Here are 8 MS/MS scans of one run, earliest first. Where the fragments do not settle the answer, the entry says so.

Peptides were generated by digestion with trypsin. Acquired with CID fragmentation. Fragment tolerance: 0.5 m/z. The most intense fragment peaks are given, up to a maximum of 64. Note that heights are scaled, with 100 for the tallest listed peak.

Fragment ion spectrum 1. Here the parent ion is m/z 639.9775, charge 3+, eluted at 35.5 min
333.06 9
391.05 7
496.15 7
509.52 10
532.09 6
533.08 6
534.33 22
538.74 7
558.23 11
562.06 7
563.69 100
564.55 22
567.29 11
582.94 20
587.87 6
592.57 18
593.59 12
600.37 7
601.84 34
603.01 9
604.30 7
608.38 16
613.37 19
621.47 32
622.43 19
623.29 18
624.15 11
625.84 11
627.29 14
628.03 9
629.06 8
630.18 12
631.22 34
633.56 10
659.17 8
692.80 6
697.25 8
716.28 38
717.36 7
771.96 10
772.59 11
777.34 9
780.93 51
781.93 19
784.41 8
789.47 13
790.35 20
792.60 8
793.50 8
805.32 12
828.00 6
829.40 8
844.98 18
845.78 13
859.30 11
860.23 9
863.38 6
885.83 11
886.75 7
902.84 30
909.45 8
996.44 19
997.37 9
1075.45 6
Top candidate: GDPGFQGMPGIGGSPGITGSK selected as M+1 [long shot] or QAQREAEMDSIPMGLNK [long shot]
Peak identities, assuming the first: 558.23 = b12++; 630.18 = y14++ or b14++; 659.17 = b7 or y7; 790.35 = b8; 885.83 = b20++

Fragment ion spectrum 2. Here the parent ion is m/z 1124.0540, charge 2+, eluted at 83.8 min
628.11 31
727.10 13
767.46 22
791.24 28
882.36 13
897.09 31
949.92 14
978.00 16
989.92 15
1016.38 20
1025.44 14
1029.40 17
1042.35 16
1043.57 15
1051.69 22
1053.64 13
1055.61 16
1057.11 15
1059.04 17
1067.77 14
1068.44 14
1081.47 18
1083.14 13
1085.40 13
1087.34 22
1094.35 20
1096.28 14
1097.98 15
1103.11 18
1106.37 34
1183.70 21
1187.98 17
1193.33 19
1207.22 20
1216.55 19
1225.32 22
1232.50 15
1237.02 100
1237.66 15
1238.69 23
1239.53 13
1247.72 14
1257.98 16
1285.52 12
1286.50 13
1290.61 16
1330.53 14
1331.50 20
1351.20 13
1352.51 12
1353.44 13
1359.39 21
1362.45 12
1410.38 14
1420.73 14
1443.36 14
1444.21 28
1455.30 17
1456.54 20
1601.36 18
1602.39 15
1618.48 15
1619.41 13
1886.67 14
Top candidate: DFSPEDIIVTTFN(deam)NHIEVR [toss-up] or DFSPEDIIVTTFNN(deam)HIEVR [long shot]
Peak identities, assuming the first: 767.46 = y6; 882.36 = y7; 1016.38 = b9; 1029.40 = y8; 1330.53 = y11

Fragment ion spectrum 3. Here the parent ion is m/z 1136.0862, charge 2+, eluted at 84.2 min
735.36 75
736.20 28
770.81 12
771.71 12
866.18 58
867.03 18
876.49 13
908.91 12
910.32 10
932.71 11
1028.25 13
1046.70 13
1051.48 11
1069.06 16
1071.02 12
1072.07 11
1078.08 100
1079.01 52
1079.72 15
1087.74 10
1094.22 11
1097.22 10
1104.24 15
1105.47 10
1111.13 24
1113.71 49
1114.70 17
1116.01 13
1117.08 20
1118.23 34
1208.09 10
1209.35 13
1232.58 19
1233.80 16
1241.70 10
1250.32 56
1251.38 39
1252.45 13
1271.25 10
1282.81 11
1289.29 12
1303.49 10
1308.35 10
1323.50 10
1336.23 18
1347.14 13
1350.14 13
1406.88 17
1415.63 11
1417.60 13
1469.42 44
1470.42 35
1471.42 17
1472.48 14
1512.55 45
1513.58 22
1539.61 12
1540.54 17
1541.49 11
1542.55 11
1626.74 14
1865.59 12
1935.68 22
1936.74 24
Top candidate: no reliable match

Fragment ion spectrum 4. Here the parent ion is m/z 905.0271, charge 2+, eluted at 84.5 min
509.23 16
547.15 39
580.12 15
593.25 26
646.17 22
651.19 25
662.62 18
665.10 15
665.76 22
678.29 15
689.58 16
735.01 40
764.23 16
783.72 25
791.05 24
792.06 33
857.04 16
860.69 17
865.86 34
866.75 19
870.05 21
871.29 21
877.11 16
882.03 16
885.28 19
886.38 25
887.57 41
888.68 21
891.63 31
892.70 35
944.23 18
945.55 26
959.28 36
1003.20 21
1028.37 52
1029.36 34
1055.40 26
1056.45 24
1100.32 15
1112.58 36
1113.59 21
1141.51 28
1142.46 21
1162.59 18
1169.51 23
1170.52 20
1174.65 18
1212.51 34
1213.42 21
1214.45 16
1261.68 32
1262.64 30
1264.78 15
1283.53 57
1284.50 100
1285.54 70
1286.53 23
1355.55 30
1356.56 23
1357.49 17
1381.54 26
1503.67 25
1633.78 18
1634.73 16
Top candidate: LIILAN(deam)GGPQALVQIMR selected as M+1 [very likely]
Modified residues: deamidation on N6 | Matched intensity: 34% | Bond coverage: 9 of 16
Peak identities: 547.15 = y4; 646.17 = y5; 678.29 = b7-H2O or y13++; 735.01 = y14++; 1055.40 = y9; 1112.58 = y10; 1113.59 = y10 iso1; 1162.59 = b12; 1169.51 = y11; 1170.52 = y11 iso1; 1261.68 = b13; 1262.64 = b13 iso1; 1284.50 = y12; 1285.54 = y12 iso1; 1355.55 = y13; 1356.56 = y13 iso1; 1633.78 = b16; 1634.73 = b16 iso1

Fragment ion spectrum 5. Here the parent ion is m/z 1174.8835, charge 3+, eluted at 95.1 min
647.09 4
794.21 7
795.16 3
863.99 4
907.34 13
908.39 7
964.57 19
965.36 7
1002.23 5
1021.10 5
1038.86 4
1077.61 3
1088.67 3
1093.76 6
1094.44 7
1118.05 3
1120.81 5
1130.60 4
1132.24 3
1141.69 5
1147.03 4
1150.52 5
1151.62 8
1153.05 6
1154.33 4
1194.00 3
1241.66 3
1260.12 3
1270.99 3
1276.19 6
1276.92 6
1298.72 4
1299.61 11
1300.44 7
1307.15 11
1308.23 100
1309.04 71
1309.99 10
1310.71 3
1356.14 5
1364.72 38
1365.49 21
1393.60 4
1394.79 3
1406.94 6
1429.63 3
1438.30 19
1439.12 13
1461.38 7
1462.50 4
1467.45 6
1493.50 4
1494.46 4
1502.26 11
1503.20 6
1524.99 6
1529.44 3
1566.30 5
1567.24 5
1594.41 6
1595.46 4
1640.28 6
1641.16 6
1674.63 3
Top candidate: IEFEQFLPM(ox)MQAISNNKDQGGYEDFVEGLR selected as M+1 [likely]
Peak identities: 794.21 = b6; 795.16 = b6 iso1; 863.99 = y15++; 907.34 = b7; 908.39 = b7 iso1; 964.57 = y8 or y17++; 1021.10 = y18++; 1151.62 = b9; 1241.66 = y11; 1308.23 = y23++; 1364.72 = y24++; 1438.30 = y25++; 1502.26 = y26++; 1640.28 = y28++

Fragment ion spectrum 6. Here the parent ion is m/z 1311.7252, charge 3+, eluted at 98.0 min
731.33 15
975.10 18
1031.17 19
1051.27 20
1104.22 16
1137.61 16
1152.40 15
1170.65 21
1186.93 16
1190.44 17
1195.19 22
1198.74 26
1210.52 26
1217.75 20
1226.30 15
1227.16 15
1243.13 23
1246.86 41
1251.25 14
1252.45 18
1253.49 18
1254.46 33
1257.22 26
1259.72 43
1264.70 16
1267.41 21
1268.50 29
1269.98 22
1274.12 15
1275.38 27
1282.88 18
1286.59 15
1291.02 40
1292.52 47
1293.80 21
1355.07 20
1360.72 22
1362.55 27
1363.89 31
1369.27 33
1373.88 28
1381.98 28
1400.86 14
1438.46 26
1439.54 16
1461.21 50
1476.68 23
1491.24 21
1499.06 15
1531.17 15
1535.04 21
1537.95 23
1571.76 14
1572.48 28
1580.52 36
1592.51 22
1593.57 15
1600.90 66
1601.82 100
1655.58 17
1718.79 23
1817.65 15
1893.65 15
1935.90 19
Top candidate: LFVEEIPVEIIRPPQDILEAPGADVIFLAELNKDK selected as M+2 [toss-up]
Peak identities: 731.33 = b6; 1198.74 = y22++; 1246.86 = y23++; 1282.88 = b11; 1381.98 = y25++; 1438.46 = y26++; 1600.90 = y29++

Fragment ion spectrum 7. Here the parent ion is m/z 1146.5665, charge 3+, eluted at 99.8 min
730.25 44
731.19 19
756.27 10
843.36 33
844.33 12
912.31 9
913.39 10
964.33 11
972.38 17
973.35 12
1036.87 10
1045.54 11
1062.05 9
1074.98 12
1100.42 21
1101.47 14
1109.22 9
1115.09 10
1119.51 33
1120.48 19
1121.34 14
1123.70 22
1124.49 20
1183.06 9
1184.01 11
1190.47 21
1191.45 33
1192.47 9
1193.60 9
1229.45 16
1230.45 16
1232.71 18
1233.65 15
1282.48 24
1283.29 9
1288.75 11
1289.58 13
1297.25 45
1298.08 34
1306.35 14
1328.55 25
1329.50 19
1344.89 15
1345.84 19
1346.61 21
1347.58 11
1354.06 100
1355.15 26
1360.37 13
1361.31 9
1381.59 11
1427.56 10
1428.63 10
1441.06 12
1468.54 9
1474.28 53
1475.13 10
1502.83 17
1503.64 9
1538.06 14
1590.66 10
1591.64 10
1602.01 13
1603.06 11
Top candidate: SAIRDNNPVVMLEN(deam)ELMYGVAFELPAEAQSK selected as M+1 [toss-up] or SAIRDN(deam)NPVVMLENELMYGVAFELPAEAQSK selected as M+1 [long shot]
Peak identities, assuming the first: 730.25 = y7; 731.19 = y7 iso1; 843.36 = y8; 844.33 = y8 iso1; 964.33 = b17++; 972.38 = y9; 973.35 = y9 iso1; 1115.09 = b20-H2O++; 1119.51 = y10; 1190.47 = y11; 1289.58 = y12; 1297.25 = b23++; 1328.55 = y13-H2O; 1329.50 = y13-H2O iso1; 1346.61 = y13; 1347.58 = y13 iso1; 1354.06 = b24++; 1502.83 = b27++; 1538.06 = b28++

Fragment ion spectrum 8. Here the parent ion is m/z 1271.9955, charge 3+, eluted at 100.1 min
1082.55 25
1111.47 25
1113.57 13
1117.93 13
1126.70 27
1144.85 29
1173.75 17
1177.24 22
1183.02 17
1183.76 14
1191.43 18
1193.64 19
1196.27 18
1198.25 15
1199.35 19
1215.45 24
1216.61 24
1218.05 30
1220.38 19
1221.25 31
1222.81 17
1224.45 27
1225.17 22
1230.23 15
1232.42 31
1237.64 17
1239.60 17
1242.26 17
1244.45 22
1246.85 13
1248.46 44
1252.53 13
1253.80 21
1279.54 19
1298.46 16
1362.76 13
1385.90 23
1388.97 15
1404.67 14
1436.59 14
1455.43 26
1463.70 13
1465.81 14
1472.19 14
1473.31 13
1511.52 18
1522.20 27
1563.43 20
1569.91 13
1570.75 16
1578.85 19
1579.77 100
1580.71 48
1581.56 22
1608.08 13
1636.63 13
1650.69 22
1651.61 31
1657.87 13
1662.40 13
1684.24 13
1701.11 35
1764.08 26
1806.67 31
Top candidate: VWVN(deam)GNKPGFIQFLGETQFAPGQWAGIVLDEPIGK [long shot]
Peak identities: 1082.55 = b19++ or b10-H2O; 1111.47 = y11; 1117.93 = b20++; 1279.54 = y12-H2O; 1522.20 = b28++; 1578.85 = b29++; 1579.77 = y15; 1580.71 = y15 iso1; 1650.69 = y16; 1657.87 = y31++; 1701.11 = b31++